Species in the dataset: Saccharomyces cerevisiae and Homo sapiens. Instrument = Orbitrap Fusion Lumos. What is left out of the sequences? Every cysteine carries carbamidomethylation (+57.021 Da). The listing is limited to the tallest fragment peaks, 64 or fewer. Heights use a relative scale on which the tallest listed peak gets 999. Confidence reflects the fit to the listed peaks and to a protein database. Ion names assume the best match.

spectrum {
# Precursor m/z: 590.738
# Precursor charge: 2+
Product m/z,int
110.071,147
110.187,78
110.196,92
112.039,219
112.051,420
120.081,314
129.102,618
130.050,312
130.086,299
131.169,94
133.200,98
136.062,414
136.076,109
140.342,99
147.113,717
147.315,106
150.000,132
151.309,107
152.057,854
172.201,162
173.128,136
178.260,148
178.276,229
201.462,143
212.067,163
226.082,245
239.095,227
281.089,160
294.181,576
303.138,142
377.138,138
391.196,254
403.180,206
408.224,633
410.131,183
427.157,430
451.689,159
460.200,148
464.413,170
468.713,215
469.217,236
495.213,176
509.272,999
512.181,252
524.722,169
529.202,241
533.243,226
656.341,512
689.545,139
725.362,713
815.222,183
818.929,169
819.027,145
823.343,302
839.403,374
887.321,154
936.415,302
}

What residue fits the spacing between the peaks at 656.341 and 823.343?
They sit 167.002 apart, and that matches serine (S) with phosphorylation (residue mass 166.998).

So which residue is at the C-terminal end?
Lysine [K].

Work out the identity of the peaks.
120.081 is imm F | 129.102 is y1-H2O | 130.050 is b1 | 130.086 is y1-NH3 | 147.113 is y1 | 226.082 is b2-H2O | 294.181 is y2 | 391.196 is y3-NH3 | 408.224 is y3 | 427.157 is b4-H3PO4 | 509.272 is y4 | 656.341 is y5 | 725.362 is y6-H3PO4 | 823.343 is y6 | 839.403 is y7-H3PO4

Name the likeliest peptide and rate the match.
[Acetyl]-SNNS[Phospho]FTNFK
Confidence: 0.95
Alternatives: none in contention

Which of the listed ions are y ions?
y1, y2, y3, y4, y5 and y6.

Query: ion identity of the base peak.
The annotation at m/z 509.272 is y4, which stands for the last 4 residues (TNFK), charge 1+.